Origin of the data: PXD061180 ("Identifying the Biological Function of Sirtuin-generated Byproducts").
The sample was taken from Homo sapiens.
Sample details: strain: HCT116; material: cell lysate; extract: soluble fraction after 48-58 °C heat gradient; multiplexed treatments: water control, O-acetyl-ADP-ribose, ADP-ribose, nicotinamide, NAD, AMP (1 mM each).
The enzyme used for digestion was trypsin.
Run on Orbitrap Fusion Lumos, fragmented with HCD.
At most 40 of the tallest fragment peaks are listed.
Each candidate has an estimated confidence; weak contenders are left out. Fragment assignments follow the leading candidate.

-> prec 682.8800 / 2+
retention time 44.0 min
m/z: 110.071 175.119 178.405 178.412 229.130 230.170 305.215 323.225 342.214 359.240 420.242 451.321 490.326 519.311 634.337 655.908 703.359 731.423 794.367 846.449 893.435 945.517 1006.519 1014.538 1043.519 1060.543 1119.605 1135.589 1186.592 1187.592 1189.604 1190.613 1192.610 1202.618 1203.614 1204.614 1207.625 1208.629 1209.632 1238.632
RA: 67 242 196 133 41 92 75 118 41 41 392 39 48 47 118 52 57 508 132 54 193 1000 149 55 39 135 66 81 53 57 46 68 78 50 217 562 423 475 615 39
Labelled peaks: 175.119 is y_1+; 229.130 is y_2-NH3+; 305.215 is tag ion; 342.214 is y_3-NH3+; 359.240 is y_3+; 420.242 is b_1+; 519.311 is b_2+; 634.337 is b_3+; 731.423 is y_6+; 794.367 is b_4+; 846.449 is y_7+; 893.435 is b_5+; 945.517 is y_8+; 1006.519 is b_6+; 1119.605 is b_7+
Shortlist:
#1 (+304.21)-N(+0.98)VDC(+57.02)VLLAR (99%)
Modified residues: a TMTpro tag on the N-terminus, deamidation on N1 and carbamidomethylation on C4 | Formula: C52[13C]7H102N14[15N]2O18S | Theoretical neutral mass: 1363.7454 Da | Error: +0.0 ppm | Share of listed intensity explained: 45% | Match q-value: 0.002 | Protein match: S-methyl-5'-thioadenosine phosphorylase (MTAP, Q13126) | Precursor neutral mass: 1363.745 Da | Residues whose order the peaks leave open: none